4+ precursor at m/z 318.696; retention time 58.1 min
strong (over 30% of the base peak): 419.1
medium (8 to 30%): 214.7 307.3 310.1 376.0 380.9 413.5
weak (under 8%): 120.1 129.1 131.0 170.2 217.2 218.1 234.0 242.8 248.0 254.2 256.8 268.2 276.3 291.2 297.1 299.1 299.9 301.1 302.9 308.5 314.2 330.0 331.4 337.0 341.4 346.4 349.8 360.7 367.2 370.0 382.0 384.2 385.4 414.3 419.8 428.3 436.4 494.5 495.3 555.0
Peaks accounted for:
331.4 → y3
428.3 → y4
214.7 → y4²⁺
307.3 → y6²⁺
380.9 → y7²⁺
384.2 → b3
376.0 → b10³⁺
367.2 → b3-NH3
120.1 → immonium F
Possible sequences:
* QRVQFGKPIAK (prob. 99%)
Elemental formula: C58H98N18O14; Monoisotopic mass: 1270.7510 Da; Intensity explained: 25%; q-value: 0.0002; Protein's organism: Clostridioides difficile; Precursor neutral mass: 1270.755 Da; Order taken from the database: Q1-V3, G6-K7, I9-A10

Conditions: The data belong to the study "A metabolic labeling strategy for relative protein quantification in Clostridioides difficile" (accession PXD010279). Sample organism: Clostridioides difficile 630. Experimental condition: strain: 630Δerm; material: cells; extract: cytosolic protein fraction; medium: brain heart infusion (BHI) complex medium; time: late exponential phase; internal standard: 15N-labelled cells grown on 15N-CDCM. The digestion used trypsin. For these measurements the instrument was LTQ Orbitrap Velos and fragmentation was done by CID. Fragments were measured at unit resolution, so match them within 0.5 m/z.